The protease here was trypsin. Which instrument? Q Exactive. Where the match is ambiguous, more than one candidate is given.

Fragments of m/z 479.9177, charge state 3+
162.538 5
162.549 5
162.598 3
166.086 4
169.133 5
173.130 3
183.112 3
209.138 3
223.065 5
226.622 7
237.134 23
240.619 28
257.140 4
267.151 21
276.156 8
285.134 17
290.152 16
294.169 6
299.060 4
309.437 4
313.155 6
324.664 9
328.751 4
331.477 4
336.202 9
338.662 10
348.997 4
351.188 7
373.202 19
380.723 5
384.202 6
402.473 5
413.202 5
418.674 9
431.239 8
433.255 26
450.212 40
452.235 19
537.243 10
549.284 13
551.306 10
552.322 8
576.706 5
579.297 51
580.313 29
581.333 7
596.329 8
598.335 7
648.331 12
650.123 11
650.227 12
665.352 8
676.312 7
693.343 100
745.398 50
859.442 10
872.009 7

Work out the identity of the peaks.
166.09 is y(1)+, 313.16 is y(2)+, 450.21 is y(3)+, 549.28 is y(4)+, 745.40 is y(6)+, 373.20 is y(6)++, 859.44 is y(7)+, 294.17 is b(2)+, 351.19 is b(3)+, 240.62 is b(4)++, 579.30 is b(5)+, 290.15 is b(5)++, 693.34 is b(6)+, 276.16 is b(2)-H2O+, 676.31 is b(6)-NH3+, 338.66 is b(6)-NH3++, 551.31 is a(5)+, 209.14 is internal VH-CO, 237.13 is internal VH, 257.14 is internal HF-CO, 285.13 is internal HF, 336.20 is internal VVH, 384.20 is internal VHF, 433.26 is internal PVVH

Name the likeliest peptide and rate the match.
#1 RHGEVNPVVHFF 99%

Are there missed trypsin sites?
The number of missed sites is 1: after R1.

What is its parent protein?
Myelin basic protein (LOC113062336, A0A6P6LTU6, Carassius auratus), residues 49 to 60.